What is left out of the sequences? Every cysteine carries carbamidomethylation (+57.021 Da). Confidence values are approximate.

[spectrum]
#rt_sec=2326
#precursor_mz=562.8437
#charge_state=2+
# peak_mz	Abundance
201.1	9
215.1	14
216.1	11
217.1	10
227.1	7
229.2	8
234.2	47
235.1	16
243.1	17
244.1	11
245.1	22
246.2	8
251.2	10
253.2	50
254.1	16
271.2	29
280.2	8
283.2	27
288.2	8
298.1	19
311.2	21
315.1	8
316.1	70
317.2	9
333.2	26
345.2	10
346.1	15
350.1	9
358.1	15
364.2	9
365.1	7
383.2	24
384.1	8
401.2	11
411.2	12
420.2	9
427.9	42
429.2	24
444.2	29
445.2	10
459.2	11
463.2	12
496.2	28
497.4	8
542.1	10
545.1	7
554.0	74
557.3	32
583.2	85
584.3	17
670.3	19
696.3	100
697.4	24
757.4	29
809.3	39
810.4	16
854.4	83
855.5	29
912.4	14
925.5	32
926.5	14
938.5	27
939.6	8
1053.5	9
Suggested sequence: QAAPSLIVVAR
Match probability: 99%
PTMs: none
Elemental formula: C50H89N15O14
Calculated monoisotopic mass: 1123.6713 Da
Error: +1.3 ppm
Explained intensity: 33%
Cleavages seen: 7 of 10
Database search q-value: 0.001
Organism: Bacillus subtilis
Order not shown by the fragments: Q1-A2, V9-R11
Ions assigned: 854.4 -> y8, 554.0 -> parent-18^2, 427.9 -> y8^2, 925.5 -> y9, 557.3 -> y5, 757.4 -> y7, 271.2 -> b3, 444.2 -> y4, 855.5 -> y8 iso1, 670.3 -> y6, 243.1 -> a3, 926.5 -> y9 iso1, 463.2 -> y9^2, 345.2 -> y3, 445.2 -> y4 iso1, 350.1 -> b4-18, 229.2 -> y2-17

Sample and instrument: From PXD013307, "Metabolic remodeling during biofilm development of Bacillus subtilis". Biological source: Bacillus subtilis subsp. subtilis NCIB 3610 = ATCC 6051 = DSM 10. Cell pellets lysed in 6 M guanidine HCl with heating, methanol precipitation, reduction/alkylation (TCEP/CAA) in urea, overnight trypsin digestion, Strata-X desalting; peptides analysed by nanoLC-MS/MS on Orbitrap instruments. Recorded for this sample: strain: NCIB 3610; material: pellicle biofilm cells; time: 28 h. Protein cleavage by trypsin. MS2 fragmentation method: HCD. Fragments were measured at unit resolution, so match them within 0.5 m/z.